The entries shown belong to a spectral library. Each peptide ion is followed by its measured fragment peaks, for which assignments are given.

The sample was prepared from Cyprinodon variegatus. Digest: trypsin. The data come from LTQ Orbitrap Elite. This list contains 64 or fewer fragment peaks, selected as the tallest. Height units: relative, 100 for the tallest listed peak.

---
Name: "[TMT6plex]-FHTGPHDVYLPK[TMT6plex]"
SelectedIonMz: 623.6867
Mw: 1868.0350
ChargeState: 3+
mass_to_charge: [110.071,136.076,173.150,186.153,207.124,230.170,235.119,237.168,251.248,253.093,253.242,255.248,255.261,257.255,257.268,257.652,261.269,281.088,285.173,286.164,299.171,301.245,308.176,318.213,329.239,349.243,350.146,371.216,376.276,377.239,407.167,429.090,445.741,463.308,472.325,473.328,486.303,502.252,508.215,514.297,571.320,574.340,586.413,587.350,597.335,615.345,628.341,644.372,654.357,672.366,673.445,749.478,769.415,860.472,878.481,906.478,933.527,949.521,1021.502,1074.566,1089.637,1091.652,1092.579,1246.781]
I: [10,6,2,2,8,32,4,2,26,4,30,49,22,19,12,4,12,2,2,4,4,2,3,3,2,5,8,2,17,13,5,4,3,2,3,65,14,7,3,15,3,2,6,2,2,8,13,2,13,34,3,6,13,6,39,19,2,9,100,3,2,2,10,13]
assignment: ["imm. H","imm. Y",null,null,"internal PH-CO","tag ion","internal PH","y2^2+",null,"internal HD",null,null,null,null,null,"b2^2+",null,null,null,null,"b3-H2O^2+",null,"b3^2+",null,null,"a1","internal PHD",null,"y1","b1","internal GPHD",null,null,null,null,"y2","a2","b7-H2O^2+",null,"b2",null,null,"y3","a3","b3-H2O","b3",null,"a4","b4-H2O","b4",null,"y4","b5",null,"a6","b6",null,null,"b7",null,null,null,null,null]
Estimated probability: 0.99

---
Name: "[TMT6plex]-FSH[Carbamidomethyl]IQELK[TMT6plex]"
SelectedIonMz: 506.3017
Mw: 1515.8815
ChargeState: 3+
mass_to_charge: [110.071,166.097,167.093,168.077,173.150,175.119,186.153,221.160,230.170,236.115,248.181,251.248,253.242,254.125,255.261,257.255,257.268,261.269,282.120,307.684,314.674,315.181,329.179,334.244,349.244,376.276,377.239,420.281,429.089,434.262,436.275,446.260,463.288,464.270,475.239,489.359,503.234,600.345,600.390,612.345,618.402,630.355,640.339,658.352,729.433,743.438,746.461,771.434,788.462,859.544,899.493,1011.638,1028.535]
I: [2,1,49,4,2,1,1,2,16,2,1,25,19,2,10,4,4,3,1,1,1,4,1,1,4,11,12,1,1,1,6,3,4,27,2,7,1,2,1,10,7,100,4,58,5,4,8,4,2,3,4,2,1]
assignment: ["imm. H",null,null,null,null,null,null,null,"tag ion",null,null,null,null,"internal SH[Carbamidomethyl]-CO",null,null,null,null,"internal SH[Carbamidomethyl]",null,null,null,null,null,"a1","y1","b1",null,null,null,"a2","b2-H2O",null,"b2",null,"y2",null,null,"y3-H2O",null,"y3","a3","b3-H2O","b3","y4-NH3","a4","y4","b4",null,"y5","b5",null,"b6"]
Estimated probability: 0.90